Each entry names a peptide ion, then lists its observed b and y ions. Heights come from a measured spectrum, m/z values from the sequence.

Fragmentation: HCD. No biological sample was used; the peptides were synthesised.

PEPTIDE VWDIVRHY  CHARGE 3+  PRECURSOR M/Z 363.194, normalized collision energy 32
160.074(2) <y2++>
182.081(15) <y1>
286.155(4) <b2>
287.658(7) <y4++>
319.140(34) <y2>
344.200(11) <y5++>
401.182(2) <b3>
401.714(11) <y6++>
475.241(32) <y3>
494.754(4) <y7++>
574.310(88) <y4>
687.394(66) <y5>
802.421(100) <y6>

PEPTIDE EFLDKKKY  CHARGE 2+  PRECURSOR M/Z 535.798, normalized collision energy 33
182.081(99) <y1>
277.118(69) <b2>
283.687(10) <y4++>
310.176(71) <y2>
341.200(11) <y5++>
390.202(5) <b3>
397.742(49) <y6++>
438.271(57) <y3>
445.261(57) <b7++>
471.276(63) <y7++>
505.229(8) <b4>
566.366(80) <y4>
633.324(5) <b5>
681.393(99) <y5>
761.419(14) <b6>
794.477(100) <y6>
889.514(32) <b7>
941.545(8) <y7>

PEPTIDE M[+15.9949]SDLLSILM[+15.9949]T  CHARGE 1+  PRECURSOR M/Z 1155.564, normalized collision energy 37
235.075(54) <b2>
267.101(15) <y2>
350.102(100) <b3>
380.185(6) <y3>
463.186(44) <b4>
576.270(7) <b5>
663.302(5) <b6>